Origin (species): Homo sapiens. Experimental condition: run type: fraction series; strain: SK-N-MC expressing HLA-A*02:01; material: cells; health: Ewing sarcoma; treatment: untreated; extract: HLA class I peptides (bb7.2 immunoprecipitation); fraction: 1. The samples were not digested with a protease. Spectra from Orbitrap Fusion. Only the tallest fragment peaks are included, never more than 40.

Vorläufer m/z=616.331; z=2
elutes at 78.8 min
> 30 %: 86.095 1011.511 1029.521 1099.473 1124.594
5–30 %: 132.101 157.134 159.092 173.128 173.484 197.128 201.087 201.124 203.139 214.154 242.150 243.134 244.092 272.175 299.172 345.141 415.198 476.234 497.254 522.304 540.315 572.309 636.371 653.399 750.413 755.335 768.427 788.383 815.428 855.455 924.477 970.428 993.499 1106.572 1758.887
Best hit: QILGQLDSSSLA
Conf.: 0.99
Alternative assignments: none in contention
Modifications: none; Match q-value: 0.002; Species: Homo sapiens; Neutral mass: 1230.647 Da
Peak annotations: 86.095 is Imm-L/I; 173.128 is int(SL-CO); 201.124 is int(SL); 203.139 is y2; 214.154 is a2; 242.150 is b2; 299.172 is int(LGQ); 522.304 is b5-H2O; 540.315 is b5; 636.371 is b6-NH3; 653.399 is b6; 750.413 is b7-H2O; 768.427 is b7; 855.455 is b8; 924.477 is b9-H2O; 1011.511 is b10-H2O; 1029.521 is b10; 1124.594 is b11-H2O
Probably co-isolated: WLDPNETNEI (2+, m/z 615.79): 132.101 is y1; 415.198 is b3; 476.234 is y4; 755.335 is b6; 970.428 is b8; 1099.473 is b9